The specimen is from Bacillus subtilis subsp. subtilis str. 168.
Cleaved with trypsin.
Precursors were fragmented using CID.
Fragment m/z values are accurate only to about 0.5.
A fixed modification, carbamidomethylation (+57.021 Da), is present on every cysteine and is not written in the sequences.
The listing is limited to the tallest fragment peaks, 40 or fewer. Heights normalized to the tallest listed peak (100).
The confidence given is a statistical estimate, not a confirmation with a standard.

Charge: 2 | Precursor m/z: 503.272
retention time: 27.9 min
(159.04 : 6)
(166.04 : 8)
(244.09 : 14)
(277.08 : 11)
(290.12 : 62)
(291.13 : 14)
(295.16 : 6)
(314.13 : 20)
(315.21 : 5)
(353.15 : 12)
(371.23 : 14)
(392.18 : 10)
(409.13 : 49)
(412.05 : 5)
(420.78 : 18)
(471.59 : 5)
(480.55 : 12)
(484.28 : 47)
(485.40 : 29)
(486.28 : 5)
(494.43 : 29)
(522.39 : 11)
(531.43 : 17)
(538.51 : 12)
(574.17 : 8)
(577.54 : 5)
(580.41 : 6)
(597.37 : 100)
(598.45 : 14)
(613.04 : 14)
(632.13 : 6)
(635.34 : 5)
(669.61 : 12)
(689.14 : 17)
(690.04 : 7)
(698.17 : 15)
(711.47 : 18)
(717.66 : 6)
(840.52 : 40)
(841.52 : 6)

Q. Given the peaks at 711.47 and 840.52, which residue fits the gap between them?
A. The difference is 129.05, which corresponds to glutamate (E), residue mass 129.04.

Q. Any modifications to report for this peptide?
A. No modification to report.

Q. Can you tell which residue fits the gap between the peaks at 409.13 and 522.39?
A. The gap amounts to 113.26; the matching residue is leucine or isoleucine (L/I) at residue mass 113.08.

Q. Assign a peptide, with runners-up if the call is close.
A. KNQLINEF, secure

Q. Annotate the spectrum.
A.
166.04  y1
277.08  y2-H2O
295.16  y2
353.15  b3-H2O
371.23  b3
392.18  y3-NH3
409.13  y3
420.78  b7 2+
484.28  b4
494.43  precursor-H2O 2+
522.39  y4
580.41  b5-NH3
597.37  b5
598.45  b5 M+1
635.34  y5
711.47  b6
840.52  b7
841.52  b7 M+1

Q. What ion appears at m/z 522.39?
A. The ion y4 gives the peak at m/z 522.39; it corresponds to the last 4 residues (INEF), charge 1+.

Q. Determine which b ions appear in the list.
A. b3, b4, b5, b6 and b7.

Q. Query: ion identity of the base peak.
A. The peak at m/z 597.37 is b5: the first 5 residues (KNQLI), charge 1+.

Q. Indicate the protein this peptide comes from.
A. Small ribosomal subunit protein uS15 (rpsO, P21473), residues 8 to 15.